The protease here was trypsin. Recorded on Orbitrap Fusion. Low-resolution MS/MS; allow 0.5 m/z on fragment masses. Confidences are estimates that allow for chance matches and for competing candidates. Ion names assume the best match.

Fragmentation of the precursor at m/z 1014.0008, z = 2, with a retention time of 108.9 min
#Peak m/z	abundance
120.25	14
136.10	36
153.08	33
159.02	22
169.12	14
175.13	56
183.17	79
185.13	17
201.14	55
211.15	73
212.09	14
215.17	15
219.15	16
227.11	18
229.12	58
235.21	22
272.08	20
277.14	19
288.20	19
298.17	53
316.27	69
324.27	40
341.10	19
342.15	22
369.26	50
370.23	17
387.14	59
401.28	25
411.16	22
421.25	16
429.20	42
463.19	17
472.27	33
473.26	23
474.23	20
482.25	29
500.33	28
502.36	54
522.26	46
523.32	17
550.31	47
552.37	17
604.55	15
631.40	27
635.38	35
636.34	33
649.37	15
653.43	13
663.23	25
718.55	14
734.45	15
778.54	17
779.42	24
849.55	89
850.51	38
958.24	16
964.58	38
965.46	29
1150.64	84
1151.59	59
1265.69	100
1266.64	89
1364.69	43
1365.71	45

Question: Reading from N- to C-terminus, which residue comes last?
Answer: R, that is, arginine.

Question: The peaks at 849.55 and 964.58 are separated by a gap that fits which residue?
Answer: The gap is 115.03, which matches aspartate (D), residue mass 115.03.

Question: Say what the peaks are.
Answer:
- y1 +R, 175.13
- y2 +L, 288.20
- y3 +L, 401.28
- y4 +T, 502.36
- y5 +E, 631.40
- y6 +F, 778.54
- y7 +A, 849.55
- y8 +D, 964.58
- y9 +W, 1150.64
- y10 +D, 1265.69
- y11 +V, 1364.69
- b2 +LP, 211.15
- b3 +M, 342.15
- b4 +S, 429.20
- b5 +A, 500.33
- b6 +Y, 663.23
- b3-H2O, 324.27
- b4-H2O, 411.16
- b5-H2O, 482.25
- a2, 183.17
- a5, 472.27
- a6, 635.38
- a7, 734.45
- immonium F, 120.25
- immonium Y, 136.10
- immonium W, 159.02
- y7 13C, 850.51
- y8 13C, 965.46
- y9 13C, 1151.59
- y10 13C, 1266.64
- y11 13C, 1365.71

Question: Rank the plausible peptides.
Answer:
  LPMSAYVDWDAFETLLR - 99%

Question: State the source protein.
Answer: NAD(P)H nitroreductase acg (MSMEI_5108, I7G751), residues 125 to 141.

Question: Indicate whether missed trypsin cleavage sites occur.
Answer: The peptide contains none.

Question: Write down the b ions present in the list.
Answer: b2, b3, b4, b5 and b6.